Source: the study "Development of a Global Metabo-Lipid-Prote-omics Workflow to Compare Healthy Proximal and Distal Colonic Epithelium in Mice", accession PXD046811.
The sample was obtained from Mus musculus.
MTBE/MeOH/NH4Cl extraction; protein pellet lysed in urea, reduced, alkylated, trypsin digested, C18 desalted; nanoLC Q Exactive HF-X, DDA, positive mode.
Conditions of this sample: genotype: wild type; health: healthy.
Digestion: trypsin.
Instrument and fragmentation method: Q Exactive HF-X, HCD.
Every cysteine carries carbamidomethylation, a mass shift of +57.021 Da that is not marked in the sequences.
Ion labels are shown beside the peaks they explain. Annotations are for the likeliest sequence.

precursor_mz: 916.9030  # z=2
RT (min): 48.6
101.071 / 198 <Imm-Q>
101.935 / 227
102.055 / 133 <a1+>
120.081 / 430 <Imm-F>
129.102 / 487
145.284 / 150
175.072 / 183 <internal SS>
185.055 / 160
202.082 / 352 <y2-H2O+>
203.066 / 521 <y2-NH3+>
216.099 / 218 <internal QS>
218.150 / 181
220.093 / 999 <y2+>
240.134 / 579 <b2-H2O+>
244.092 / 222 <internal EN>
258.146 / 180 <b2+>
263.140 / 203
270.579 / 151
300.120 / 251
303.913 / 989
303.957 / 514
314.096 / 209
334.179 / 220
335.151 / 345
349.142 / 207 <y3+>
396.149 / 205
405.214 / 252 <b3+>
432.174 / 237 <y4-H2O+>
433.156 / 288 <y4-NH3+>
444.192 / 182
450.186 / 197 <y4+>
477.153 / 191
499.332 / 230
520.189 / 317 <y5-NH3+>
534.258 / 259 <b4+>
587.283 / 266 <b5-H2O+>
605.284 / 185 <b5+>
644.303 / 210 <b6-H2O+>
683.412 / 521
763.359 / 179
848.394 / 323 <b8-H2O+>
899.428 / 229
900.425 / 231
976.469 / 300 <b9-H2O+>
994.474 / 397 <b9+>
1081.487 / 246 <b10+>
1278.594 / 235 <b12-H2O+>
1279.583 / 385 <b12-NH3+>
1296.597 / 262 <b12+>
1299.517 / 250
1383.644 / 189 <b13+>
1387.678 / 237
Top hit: EKFEAGGFQSSQSTENS
ID confidence: 99%
Formula: C76H113N21O32 | Explained intensity: 57% | Cleavages seen: 10 of 16 | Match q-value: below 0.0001 | From protein: Cytochrome c oxidase assembly factor 6 homolog (Coa6, Q8BGD8) | Residues whose order the peaks leave open: E1-K2, G6-Q9, S11-Q12, N16-S17